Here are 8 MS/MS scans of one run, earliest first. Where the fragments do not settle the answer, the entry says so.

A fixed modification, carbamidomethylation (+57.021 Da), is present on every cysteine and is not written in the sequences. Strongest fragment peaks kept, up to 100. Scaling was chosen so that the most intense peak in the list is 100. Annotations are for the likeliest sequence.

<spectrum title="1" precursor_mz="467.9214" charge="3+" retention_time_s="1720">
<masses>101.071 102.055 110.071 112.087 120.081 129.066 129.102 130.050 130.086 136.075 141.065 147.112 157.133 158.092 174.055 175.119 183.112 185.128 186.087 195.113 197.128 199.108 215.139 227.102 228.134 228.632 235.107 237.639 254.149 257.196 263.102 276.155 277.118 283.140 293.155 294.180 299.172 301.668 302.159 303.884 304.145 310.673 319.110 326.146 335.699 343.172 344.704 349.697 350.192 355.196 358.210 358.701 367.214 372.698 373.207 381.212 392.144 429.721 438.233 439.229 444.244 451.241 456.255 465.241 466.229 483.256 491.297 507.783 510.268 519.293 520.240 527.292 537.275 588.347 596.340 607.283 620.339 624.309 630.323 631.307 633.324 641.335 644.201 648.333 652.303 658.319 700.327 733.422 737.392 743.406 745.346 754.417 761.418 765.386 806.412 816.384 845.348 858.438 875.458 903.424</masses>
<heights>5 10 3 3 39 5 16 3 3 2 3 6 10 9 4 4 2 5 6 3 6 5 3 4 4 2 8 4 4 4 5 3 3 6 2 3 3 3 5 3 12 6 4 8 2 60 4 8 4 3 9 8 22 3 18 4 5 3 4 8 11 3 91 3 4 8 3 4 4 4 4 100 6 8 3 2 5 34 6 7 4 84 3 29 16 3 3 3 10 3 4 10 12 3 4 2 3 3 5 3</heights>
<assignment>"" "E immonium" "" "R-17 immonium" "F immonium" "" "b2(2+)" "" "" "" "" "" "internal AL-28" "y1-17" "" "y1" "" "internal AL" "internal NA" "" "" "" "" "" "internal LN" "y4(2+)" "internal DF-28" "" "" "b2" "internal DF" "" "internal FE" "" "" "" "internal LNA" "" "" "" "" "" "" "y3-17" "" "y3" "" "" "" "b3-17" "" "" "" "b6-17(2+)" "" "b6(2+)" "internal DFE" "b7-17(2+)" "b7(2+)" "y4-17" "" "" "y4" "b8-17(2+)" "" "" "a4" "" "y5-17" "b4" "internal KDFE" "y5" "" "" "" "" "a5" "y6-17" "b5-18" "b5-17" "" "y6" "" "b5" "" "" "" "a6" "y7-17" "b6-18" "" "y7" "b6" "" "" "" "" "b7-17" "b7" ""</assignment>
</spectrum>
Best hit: KKDFELNALN(-17.03)AR (leaning, 70%)

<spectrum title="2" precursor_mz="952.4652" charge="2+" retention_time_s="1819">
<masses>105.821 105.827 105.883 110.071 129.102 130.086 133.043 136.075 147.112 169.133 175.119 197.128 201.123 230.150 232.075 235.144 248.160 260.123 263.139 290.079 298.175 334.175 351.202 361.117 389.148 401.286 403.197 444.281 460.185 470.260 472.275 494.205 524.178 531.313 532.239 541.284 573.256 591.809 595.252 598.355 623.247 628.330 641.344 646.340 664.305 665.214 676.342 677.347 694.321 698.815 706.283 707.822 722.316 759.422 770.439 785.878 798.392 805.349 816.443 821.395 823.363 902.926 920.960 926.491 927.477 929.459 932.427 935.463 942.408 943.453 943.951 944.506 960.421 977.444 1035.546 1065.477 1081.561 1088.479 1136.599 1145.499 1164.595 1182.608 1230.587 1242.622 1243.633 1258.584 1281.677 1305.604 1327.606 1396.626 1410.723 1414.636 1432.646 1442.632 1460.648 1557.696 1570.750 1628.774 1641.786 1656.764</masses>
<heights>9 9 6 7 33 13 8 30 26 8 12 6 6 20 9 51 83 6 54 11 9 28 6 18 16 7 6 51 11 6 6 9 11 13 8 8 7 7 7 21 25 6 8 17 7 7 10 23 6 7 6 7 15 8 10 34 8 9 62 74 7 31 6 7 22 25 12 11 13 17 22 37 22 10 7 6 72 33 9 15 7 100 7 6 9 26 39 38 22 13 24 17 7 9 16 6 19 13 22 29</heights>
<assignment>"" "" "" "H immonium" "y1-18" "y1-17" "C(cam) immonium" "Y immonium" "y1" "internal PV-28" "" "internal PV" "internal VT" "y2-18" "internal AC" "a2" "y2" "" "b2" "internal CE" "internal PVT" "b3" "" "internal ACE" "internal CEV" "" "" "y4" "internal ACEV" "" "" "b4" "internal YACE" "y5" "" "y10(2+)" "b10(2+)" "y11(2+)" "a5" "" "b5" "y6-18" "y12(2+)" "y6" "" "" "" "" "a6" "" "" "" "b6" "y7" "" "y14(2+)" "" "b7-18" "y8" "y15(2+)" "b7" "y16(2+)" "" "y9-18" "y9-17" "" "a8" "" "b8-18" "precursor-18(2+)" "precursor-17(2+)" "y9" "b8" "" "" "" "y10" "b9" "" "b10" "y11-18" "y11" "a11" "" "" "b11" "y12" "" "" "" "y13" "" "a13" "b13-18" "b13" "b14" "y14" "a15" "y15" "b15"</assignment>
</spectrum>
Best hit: VYACEVTHQGLS(+27.99)SPVTK (leaning, 75%); or VYACEVTHQGLSS(+27.99)PVTK (doubtful, 15%)
Localization is not certain.

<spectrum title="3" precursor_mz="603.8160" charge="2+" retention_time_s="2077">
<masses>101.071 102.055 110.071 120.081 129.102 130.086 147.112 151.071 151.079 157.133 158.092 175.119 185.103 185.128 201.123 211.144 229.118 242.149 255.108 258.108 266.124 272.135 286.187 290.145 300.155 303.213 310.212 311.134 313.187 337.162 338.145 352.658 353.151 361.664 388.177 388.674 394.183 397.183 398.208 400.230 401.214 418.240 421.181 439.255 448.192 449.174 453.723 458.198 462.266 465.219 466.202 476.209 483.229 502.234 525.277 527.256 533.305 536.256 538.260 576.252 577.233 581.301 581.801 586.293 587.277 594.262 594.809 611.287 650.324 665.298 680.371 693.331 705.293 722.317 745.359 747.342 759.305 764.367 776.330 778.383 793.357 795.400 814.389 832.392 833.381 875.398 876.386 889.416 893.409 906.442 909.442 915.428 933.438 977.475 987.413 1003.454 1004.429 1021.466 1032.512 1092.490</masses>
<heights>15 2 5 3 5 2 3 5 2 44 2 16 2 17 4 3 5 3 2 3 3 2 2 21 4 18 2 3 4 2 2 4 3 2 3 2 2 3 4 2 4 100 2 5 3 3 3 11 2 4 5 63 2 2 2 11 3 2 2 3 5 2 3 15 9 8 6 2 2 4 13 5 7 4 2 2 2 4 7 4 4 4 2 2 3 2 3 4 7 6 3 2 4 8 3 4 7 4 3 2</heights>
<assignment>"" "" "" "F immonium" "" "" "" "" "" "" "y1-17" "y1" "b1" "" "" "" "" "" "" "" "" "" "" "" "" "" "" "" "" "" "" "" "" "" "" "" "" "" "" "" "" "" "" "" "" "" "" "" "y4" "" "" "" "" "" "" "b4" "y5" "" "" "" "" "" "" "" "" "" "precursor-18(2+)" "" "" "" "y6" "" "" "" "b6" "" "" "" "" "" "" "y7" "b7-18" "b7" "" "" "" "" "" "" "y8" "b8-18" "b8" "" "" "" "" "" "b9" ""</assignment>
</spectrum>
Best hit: (+27.99)-RLNDFASTVR (doubtful, 35%)

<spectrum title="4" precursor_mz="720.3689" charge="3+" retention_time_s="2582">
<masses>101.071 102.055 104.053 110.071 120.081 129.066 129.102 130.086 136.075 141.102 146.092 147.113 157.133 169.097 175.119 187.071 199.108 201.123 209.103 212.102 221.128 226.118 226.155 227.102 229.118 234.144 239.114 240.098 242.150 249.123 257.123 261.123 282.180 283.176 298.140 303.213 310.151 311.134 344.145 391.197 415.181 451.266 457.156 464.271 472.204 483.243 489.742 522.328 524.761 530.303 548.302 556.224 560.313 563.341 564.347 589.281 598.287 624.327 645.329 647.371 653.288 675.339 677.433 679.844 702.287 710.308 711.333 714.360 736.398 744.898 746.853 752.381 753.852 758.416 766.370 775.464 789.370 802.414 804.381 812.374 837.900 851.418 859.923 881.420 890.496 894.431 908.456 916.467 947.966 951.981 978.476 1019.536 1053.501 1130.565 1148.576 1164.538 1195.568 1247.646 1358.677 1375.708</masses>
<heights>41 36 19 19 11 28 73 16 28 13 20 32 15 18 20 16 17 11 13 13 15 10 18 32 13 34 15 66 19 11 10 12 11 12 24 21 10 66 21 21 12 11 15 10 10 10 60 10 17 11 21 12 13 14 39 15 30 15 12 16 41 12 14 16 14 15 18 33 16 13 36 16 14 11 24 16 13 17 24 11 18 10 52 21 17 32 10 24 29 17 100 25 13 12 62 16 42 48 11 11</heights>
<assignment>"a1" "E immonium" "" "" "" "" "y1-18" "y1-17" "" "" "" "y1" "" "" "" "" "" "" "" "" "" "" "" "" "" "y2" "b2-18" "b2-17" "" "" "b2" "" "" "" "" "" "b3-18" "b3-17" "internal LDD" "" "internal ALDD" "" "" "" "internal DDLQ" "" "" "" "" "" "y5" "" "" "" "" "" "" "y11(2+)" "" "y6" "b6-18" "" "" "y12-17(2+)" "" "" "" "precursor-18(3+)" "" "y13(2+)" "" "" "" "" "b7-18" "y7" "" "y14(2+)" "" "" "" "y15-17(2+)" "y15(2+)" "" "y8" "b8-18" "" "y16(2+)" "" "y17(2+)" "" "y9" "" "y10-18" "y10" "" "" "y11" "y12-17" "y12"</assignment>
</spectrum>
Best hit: QQALDDLQVEEDKVNSLSK (fairly confident, 90%)
Molecular formula: C90H151N25O36
Monoisotopic mass: 2158.0754 Da
Error: +4.4 ppm
Cleavages seen: 15 of 18
Peptide ends: one end was not made by the enzyme

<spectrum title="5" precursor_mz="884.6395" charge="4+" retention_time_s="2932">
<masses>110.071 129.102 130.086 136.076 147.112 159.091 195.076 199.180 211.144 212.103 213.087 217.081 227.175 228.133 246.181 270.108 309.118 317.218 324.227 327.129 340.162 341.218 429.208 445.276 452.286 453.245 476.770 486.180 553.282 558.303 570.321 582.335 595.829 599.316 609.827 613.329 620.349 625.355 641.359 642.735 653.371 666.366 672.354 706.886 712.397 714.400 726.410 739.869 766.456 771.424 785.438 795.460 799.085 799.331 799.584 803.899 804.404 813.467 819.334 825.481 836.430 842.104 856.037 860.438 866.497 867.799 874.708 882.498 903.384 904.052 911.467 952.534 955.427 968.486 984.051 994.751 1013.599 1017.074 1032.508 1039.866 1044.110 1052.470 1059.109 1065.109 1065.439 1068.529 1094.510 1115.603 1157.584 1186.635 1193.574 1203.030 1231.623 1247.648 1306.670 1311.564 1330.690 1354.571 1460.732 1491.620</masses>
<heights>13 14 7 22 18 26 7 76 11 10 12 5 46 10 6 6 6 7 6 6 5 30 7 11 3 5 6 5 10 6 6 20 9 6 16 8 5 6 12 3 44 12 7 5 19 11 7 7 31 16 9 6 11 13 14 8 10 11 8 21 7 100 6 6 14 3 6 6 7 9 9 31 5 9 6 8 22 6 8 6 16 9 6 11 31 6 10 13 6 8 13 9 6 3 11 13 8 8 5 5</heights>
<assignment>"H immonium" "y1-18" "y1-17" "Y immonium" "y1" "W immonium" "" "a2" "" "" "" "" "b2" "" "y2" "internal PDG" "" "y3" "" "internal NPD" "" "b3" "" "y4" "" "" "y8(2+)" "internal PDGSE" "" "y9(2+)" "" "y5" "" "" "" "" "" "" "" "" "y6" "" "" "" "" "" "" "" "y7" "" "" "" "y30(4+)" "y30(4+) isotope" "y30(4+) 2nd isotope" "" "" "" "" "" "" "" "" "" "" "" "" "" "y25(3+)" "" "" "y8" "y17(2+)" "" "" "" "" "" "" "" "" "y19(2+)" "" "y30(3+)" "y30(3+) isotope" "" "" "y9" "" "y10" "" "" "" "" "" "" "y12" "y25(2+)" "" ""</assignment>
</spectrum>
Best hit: LINPDGSESGCGGWGHMM(+15.99)GDEGSAYWIAHQAVK with an M+2 precursor (tentative, 50%); or LINPDGSESGCGGWGHM(+15.99)MGDEGSAYWIAHQAVK with an M+2 precursor (tentative, 45%)
Localization is not certain.

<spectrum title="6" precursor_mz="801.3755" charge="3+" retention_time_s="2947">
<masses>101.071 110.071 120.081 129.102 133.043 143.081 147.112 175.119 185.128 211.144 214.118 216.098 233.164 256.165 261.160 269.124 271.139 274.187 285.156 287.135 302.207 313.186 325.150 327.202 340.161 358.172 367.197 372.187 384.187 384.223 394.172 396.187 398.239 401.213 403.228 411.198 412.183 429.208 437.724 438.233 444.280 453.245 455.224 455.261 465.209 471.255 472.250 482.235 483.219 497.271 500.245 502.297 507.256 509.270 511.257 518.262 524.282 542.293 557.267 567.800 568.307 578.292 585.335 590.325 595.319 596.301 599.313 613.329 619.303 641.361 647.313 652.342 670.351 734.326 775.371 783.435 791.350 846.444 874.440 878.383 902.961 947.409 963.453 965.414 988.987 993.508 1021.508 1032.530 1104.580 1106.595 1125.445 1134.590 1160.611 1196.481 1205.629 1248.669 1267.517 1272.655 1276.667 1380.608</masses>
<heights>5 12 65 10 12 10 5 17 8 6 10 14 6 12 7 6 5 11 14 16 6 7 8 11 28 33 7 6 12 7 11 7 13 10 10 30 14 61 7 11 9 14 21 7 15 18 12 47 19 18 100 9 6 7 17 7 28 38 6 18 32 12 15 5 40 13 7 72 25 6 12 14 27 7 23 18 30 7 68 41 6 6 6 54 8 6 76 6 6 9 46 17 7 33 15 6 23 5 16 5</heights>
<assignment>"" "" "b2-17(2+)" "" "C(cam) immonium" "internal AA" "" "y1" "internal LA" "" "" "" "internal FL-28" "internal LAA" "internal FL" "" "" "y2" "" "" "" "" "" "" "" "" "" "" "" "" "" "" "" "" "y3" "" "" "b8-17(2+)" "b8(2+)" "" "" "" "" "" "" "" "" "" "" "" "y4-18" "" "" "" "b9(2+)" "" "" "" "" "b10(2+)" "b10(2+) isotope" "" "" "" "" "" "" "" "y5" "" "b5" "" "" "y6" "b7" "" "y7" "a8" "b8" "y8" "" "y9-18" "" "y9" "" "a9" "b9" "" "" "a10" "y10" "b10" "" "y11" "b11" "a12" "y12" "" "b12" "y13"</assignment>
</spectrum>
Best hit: VRFEDGAVFLAACSSGDTDEVR with an M+1 precursor (confident, 99%)
Molecular formula: C101H157N29O37S
Monoisotopic mass: 2400.1016 Da
Cleavages seen: 15 of 21

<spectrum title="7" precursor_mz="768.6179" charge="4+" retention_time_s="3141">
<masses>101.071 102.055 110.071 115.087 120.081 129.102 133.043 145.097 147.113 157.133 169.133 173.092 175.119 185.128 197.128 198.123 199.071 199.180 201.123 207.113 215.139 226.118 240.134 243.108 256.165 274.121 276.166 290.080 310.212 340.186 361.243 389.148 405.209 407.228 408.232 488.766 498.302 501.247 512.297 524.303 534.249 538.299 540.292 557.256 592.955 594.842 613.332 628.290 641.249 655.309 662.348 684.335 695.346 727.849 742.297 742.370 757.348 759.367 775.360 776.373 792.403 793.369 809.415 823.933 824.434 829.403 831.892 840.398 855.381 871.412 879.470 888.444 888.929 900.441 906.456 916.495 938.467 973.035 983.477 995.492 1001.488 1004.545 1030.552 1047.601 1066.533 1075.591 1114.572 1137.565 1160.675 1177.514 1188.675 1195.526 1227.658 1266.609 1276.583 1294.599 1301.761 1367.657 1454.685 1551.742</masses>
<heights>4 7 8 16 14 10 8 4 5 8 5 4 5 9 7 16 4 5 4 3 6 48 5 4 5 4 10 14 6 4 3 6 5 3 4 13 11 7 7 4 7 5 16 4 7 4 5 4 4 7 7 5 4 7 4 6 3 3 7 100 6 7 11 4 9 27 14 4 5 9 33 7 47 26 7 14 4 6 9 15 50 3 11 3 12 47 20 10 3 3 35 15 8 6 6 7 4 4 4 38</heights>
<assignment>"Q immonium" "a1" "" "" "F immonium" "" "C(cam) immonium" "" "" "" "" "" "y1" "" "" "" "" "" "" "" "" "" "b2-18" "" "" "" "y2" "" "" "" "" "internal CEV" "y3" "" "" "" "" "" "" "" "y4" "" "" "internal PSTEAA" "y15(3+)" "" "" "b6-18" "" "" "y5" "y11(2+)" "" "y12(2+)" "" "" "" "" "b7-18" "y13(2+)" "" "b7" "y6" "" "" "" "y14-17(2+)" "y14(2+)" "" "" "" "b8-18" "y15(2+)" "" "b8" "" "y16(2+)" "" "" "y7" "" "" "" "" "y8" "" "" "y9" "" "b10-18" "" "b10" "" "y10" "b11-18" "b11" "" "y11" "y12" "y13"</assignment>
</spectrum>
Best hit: EKESATFLCEVPQPSTEAAWFKEETR with an M+1 precursor (confident, 99%)
Molecular formula: C135H204N34O46S
Monoisotopic mass: 3069.4390 Da
Cleavages seen: 18 of 25

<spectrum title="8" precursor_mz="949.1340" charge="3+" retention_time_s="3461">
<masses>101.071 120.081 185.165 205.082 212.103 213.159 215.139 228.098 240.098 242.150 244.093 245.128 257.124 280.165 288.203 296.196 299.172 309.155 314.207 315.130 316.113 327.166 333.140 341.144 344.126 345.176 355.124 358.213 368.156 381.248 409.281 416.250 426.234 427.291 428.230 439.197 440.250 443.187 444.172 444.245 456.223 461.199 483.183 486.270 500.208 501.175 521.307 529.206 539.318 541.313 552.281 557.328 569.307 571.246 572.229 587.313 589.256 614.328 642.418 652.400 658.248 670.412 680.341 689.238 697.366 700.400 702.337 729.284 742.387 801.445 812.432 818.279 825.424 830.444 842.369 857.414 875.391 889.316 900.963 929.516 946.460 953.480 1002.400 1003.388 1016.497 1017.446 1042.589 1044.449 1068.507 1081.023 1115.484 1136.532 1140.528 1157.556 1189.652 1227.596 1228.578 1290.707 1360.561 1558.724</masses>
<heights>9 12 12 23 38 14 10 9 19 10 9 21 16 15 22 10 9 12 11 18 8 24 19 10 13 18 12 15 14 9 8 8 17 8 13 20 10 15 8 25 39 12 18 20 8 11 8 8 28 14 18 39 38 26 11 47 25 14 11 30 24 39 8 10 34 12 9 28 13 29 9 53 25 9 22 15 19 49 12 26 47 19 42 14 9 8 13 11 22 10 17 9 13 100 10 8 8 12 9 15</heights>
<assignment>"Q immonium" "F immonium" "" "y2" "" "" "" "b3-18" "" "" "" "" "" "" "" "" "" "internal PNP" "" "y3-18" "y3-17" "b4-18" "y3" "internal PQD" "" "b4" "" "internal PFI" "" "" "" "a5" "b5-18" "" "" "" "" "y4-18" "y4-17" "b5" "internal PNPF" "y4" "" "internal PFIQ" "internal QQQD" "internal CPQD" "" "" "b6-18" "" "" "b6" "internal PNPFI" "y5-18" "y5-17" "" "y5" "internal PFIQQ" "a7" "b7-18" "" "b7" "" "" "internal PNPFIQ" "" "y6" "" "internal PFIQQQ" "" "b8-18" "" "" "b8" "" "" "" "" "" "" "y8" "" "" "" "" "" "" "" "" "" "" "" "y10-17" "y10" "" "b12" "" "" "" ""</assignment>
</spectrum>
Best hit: GTSVVLICPQDGM(+15.99)EAIPNPFIQQQDA with an M+1 precursor (fairly confident, 90%)
Molecular formula: C122H194N32O42S2
Monoisotopic mass: 2843.3470 Da
Cleavages seen: 13 of 25

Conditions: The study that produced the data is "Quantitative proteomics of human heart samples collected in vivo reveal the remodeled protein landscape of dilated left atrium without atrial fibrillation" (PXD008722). The sample originates from Homo sapiens. The sample: material: right atrium biopsy; clinical group: mitral valve regurgitation; fraction: 2. The sample was digested using trypsin. Fragment spectra were generated by HCD and measured on Q Exactive.